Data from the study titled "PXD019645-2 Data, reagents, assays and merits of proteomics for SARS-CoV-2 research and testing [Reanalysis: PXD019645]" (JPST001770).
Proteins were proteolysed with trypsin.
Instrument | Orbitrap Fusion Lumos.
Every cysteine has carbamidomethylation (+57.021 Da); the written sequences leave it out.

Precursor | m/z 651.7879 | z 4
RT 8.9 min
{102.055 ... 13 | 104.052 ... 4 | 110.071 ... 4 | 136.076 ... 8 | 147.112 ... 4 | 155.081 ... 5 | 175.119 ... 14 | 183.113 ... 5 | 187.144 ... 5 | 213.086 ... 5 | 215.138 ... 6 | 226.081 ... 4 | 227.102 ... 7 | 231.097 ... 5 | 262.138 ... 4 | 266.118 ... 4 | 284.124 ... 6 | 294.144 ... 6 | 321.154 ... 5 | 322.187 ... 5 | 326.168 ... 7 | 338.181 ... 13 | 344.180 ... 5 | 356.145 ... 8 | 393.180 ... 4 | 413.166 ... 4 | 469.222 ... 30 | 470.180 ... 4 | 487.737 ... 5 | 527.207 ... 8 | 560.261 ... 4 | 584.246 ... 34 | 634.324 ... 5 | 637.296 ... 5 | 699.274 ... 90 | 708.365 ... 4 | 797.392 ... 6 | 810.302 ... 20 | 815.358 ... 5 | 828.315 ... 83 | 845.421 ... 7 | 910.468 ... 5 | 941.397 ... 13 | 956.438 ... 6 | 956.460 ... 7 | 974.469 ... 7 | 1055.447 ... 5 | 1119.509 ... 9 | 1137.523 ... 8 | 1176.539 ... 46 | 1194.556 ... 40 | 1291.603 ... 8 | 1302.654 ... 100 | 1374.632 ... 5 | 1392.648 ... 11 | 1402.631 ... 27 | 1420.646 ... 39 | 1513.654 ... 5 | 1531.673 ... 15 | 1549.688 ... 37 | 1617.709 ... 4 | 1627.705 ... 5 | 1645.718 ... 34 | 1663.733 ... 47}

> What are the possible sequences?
{"ETIVHQHEYGPEENLEDDMYR": 0.99}

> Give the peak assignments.
y1 (175.119) | y2 (338.181) | y3 (469.222) | y4 (584.246) | y5 (699.274) | y6 (828.315) | y7 (941.397) | y8 (1055.447) | b2 (231.097) | b3 (344.180) | b6 (708.365) | b7 (845.421) | b8 (974.469) | b8²⁺ (487.737) | b9 (1137.523) | b10 (1194.556) | b11 (1291.603) | b12 (1420.646) | b13 (1549.688) | b14 (1663.733) | y2-NH3 (321.154) | y6-H2O (810.302) | b2-H2O (213.086) | b3-H2O (326.168) | b8-H2O (956.460) | b9-H2O (1119.509) | b9-H2O²⁺ (560.261) | b10-H2O (1176.539) | b11-H2O²⁺ (637.296) | b12-H2O (1402.631) | b13-H2O (1531.673) | b14-H2O (1645.718) | a1 (102.055) | a12 (1392.648) | GP internal (155.081) | TI-CO internal (187.144) | TI internal (215.138) | PE internal (227.102) | GPE internal (284.124) | PEE internal (356.145) | GPEE internal (413.166) | immonium M (104.052) | immonium H (110.071) | immonium Y (136.076)